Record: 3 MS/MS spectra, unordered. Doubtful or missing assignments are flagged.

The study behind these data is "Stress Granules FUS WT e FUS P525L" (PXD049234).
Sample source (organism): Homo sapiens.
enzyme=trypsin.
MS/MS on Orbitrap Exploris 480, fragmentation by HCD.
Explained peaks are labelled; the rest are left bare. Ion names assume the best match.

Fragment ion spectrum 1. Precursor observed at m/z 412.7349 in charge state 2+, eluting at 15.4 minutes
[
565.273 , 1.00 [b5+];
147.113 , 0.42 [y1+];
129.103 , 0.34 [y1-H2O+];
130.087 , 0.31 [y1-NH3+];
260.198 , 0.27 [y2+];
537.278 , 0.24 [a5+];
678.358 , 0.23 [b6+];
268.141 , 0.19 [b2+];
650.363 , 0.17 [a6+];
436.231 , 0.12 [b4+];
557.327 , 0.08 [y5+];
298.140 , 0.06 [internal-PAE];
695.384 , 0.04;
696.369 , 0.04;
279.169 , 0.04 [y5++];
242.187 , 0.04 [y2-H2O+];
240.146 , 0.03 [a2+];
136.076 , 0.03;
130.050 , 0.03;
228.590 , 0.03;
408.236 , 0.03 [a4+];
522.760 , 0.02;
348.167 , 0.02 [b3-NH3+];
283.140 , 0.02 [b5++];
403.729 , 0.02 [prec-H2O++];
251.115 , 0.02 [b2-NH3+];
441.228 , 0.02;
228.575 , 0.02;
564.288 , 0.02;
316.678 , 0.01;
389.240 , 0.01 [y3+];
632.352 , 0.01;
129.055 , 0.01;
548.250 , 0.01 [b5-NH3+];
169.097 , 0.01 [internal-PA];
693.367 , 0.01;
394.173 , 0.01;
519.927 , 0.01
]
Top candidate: [-17.0265]-QRPAEIK
Assignment confidence: fair, 65%
Alternative assignments: none in contention

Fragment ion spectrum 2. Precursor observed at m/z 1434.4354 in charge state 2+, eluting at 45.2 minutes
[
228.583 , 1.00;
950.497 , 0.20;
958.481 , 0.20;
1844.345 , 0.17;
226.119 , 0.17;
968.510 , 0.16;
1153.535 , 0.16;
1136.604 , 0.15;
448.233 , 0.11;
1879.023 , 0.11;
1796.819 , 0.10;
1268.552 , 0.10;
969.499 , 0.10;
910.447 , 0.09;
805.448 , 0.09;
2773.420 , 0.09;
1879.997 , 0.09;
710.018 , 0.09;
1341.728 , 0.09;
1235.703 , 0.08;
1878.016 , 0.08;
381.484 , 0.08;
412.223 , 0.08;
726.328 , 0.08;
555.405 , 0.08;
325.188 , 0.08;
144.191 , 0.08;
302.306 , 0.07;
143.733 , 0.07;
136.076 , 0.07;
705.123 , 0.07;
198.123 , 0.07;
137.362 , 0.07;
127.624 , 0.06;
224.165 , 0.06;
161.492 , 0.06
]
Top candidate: none found

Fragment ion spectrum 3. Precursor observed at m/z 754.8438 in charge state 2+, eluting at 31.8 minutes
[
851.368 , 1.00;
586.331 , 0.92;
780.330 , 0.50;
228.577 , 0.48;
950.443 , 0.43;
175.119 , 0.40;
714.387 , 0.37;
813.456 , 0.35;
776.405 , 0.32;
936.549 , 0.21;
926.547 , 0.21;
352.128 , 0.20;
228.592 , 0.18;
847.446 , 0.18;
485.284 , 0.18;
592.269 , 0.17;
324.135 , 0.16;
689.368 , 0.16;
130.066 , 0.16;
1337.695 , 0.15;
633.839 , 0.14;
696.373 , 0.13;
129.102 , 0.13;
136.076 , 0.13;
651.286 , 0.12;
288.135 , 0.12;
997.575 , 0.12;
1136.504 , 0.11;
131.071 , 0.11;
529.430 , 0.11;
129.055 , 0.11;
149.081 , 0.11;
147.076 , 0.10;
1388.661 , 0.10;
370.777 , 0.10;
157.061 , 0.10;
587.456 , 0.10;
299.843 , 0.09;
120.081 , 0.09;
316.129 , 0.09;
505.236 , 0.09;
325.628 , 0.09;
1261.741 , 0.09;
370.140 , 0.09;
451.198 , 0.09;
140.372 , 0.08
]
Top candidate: no peptide assigned